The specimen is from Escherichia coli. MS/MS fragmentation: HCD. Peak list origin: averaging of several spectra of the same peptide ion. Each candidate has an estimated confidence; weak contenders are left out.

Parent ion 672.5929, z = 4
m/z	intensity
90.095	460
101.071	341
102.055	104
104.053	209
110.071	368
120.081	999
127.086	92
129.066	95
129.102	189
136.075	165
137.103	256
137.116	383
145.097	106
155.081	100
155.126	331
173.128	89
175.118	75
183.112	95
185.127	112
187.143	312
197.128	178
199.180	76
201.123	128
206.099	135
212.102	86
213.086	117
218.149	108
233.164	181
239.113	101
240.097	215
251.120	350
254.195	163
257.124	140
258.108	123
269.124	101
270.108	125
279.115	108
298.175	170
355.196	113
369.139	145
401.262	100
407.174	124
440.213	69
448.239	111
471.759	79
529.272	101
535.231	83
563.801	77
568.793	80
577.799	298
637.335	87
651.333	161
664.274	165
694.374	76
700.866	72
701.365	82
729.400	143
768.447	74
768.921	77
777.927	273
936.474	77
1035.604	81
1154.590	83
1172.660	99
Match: MFQQEVTITAPN(deam)GLHTR(cit)PAAQFVK(deam)
Confidence: weak, 50%
Lower-ranked matches: MFQQEVTITAPNGLHTR(cit)PAAQ(deam)FVK(deam), very weak, 5%
Explained peaks (top candidate):
  101.071 Q immonium
  102.055 E immonium
  104.053 M immonium
  110.071 H immonium
  120.081 F immonium
  251.120 a2
  270.108 int. PN(deam)G
  279.115 b2
  407.174 b3
  535.231 b4
  664.274 b5